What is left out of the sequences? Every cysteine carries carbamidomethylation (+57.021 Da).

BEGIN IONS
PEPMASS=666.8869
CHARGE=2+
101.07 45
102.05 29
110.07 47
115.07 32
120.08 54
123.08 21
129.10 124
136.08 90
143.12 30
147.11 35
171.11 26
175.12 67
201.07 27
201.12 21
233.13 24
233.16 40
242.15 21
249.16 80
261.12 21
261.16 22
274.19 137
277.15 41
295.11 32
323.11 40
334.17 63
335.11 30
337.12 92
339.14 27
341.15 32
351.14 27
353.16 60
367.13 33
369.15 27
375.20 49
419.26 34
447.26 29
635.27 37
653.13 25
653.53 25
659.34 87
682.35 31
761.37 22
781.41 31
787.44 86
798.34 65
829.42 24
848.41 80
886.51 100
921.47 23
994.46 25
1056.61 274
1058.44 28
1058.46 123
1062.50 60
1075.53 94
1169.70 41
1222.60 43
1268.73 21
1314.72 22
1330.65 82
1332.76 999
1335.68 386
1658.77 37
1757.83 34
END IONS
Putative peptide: YIGIVKQAGLDR (0.99)
Chemical formula: C60H101N17O17 | Share of listed intensity explained: 46% | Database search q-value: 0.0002 | Protein match: Heterogeneous nuclear ribonucleoprotein F (Hnrnpf, Q9Z2X1) | Residues: 219-230 | Neutral mass: 1331.759 Da | Order taken from the database: Q7-D11
Matched peaks:
  101.07 Q immonium
  136.08 Y immonium
  175.12 y1+
  242.15 internal AGL
  249.16 a2+
  277.15 b2+
  334.17 b3+
  419.26 a4+
  447.26 b4+
  659.34 y6+
  787.44 y7+
  886.51 y8+
  1056.61 y10+
  1169.70 y11+
  1332.76 parent+

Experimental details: The study's record names Homo sapiens and Mus musculus. Sample details: method: HCD, Orbitrap MS/MS peak list (MaxQuant). Protein digestion was performed with trypsin. Note that fragments of known charge are reported as if singly charged.